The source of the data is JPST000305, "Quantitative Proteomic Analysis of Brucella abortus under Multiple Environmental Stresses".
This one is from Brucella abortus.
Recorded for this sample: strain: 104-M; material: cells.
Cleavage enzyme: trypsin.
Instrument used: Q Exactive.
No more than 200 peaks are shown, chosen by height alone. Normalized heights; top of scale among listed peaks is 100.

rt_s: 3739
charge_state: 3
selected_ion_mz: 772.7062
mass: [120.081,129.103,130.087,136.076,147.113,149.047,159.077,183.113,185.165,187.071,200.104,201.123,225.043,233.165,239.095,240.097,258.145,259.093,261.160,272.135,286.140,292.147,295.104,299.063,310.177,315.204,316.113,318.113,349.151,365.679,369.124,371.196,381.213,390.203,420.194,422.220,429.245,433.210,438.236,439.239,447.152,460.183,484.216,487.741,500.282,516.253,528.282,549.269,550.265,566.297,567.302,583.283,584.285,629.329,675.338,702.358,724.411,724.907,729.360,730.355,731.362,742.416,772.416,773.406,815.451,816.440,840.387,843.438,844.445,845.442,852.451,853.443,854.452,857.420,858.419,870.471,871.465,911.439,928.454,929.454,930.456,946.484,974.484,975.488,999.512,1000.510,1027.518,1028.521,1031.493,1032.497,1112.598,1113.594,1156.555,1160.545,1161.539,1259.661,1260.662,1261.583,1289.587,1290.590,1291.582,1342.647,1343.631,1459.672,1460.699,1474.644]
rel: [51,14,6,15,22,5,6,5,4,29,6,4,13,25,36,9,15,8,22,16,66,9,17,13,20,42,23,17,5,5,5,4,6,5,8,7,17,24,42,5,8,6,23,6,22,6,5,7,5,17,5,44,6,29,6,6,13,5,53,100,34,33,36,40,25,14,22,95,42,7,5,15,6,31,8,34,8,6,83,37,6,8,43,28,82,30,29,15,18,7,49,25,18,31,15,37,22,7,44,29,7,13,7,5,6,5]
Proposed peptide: RDPDVFIMGEEVAQYQGAYK (99%)
Modified residues: none | Formula: C103H154N26O33S | Precursor error: +3.3 ppm | Backbone bonds with an ion: 17 of 19 | Source protein: Pyruvate dehydrogenase E1 component subunit beta (pdhB, Q57D11) | Position in protein: 154-173 | Species: Brucella abortus | Precursor neutral mass: 2315.097 Da | Stretches of unproven order: R1-D2, P3-D4
Assigned peaks: 120.081: immonium F, 129.103: y1-H2O, 130.087: y1-NH3, 136.076: immonium Y, 147.113: y1, 159.077: int. GE-CO, 187.071: int. GE, 200.104: int. AQ, 233.165: int. FI-CO, 259.093: int. EE, 261.160: int. FI, 272.135: b2, 292.147: b5++, 310.177: y2, 316.113: int. GEE, 318.113: int. MGE, 349.151: int. YQG, 365.679: b6++, 381.213: y3, 422.220: b7++, 438.236: y4, 439.239: y4 iso1, 447.152: int. MGEE, 484.216: b4, 487.741: b8++, 516.253: b9++, 549.269: y5-NH3, 566.297: y5, 567.302: y5 iso1, 583.283: b5, 584.285: b5 iso1, 702.358: a6, 729.360: y6, 730.355: b6, 731.362: b6 iso1, 840.387: y7-NH3, 843.438: b7, 844.445: b7 iso1, 845.442: b7 iso2, 857.420: y7, 858.419: y7 iso1, 911.439: y8-NH3, 928.454: y8, 929.454: y8 iso1, 930.456: y8 iso2, 946.484: a8, 974.484: b8, 975.488: b8 iso1, 1027.518: y9, 1028.521: y9 iso1, 1031.493: b9, 1032.497: b9 iso1, 1156.555: y10, 1160.545: b10, 1161.539: b10 iso1, 1261.583: a11, 1289.587: b11, 1290.590: b11 iso1, 1342.647: y12, 1459.672: b13